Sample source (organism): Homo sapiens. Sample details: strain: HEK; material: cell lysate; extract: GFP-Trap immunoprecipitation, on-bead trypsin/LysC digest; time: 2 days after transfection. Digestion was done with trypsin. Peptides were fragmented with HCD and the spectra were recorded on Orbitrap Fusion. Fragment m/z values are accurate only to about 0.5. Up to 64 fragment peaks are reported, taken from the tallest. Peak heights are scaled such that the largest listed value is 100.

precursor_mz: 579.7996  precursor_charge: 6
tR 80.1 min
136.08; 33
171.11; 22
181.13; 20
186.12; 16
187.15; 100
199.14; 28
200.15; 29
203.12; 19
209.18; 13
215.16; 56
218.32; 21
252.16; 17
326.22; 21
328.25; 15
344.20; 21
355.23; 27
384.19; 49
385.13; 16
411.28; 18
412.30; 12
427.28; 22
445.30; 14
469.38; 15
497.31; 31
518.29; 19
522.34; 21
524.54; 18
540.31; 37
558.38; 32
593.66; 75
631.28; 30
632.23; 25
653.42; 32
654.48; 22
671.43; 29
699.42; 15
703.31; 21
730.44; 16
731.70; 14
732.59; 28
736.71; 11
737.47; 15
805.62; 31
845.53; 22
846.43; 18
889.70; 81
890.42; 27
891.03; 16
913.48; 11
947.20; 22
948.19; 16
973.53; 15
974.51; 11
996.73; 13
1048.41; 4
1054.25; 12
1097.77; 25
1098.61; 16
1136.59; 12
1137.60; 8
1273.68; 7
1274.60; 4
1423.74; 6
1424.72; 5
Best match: TLETLLLPTANISDVDPAHAQHYQDVLYHAK [99%]
Molecular formula: C156H241N41O49
Calculated mass: 3472.7627 Da
Bonds covered: 20 of 30
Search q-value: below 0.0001
Source protein: Ras GTPase-activating-like protein IQGAP2 (IQGAP2, Q13576)
Position in protein: 472-502
Protein's organism: Homo sapiens
Neutral mass: 3472.754 Da
Order not shown by the fragments: T1-L2, L7-I12, P17-A18, H19-Q21, A30-K31
Fragment annotation: y2+ +AK 218.32, y3+ +H 355.23, y4+ +Y 518.29, y5+ +L 631.28, y6+ +V 730.44, y7+ +D 845.53, y8+ +Q 973.53, y9+ +Y 1136.59, y10+ +H 1273.68, y13++ +HAQ 805.62, y15++ +PA 889.70, y15+++ 593.66, y16++ +D 947.20, y17++ +V 996.73, y18++ +D 1054.25, y18+++ 703.31, y19++ +S 1097.77, b2+ +TL 215.16, b3+ +E 344.20, b4+ +T 445.30, b5+ +L 558.38, b6+ +L 671.43, y2-H2O+ 200.15, b3-H2O+ 326.22, b4-H2O+ 427.28, b5-H2O+ 540.31, b6-H2O+ 653.42, a2+ 187.15, imm. Y 136.08, y8+ iso1 974.51, y9+ iso1 1137.60, y10+ iso1 1274.60